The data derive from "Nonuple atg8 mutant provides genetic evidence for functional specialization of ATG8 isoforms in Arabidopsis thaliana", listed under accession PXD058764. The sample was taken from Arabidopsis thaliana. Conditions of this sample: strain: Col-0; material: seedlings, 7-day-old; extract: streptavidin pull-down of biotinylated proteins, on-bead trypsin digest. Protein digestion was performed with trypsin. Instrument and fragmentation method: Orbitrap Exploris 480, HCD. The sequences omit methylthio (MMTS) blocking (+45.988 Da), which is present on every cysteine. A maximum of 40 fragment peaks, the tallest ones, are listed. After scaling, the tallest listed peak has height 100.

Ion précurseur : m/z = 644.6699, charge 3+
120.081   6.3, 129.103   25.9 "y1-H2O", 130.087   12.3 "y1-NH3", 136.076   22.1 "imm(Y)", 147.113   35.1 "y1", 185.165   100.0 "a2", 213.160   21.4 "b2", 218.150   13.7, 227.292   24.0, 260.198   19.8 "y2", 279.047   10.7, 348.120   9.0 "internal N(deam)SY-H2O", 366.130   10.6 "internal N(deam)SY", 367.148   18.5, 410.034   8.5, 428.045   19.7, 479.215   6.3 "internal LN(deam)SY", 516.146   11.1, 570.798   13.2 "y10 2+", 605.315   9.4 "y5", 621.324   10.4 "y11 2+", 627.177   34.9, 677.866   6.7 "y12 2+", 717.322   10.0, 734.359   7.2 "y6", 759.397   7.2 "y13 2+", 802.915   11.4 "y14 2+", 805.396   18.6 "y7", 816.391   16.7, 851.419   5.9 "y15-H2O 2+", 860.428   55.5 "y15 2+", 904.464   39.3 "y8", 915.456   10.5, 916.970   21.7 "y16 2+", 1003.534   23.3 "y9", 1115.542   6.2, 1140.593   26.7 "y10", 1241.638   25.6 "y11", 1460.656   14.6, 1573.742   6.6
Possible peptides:
#1 VLN(deam)SYLTHVVAESEEIK [99%]
Mods: deamidation on N3 | Calculated monoisotopic mass: 1930.9888 Da | Species: Arabidopsis thaliana | Observed mass: 1930.988 Da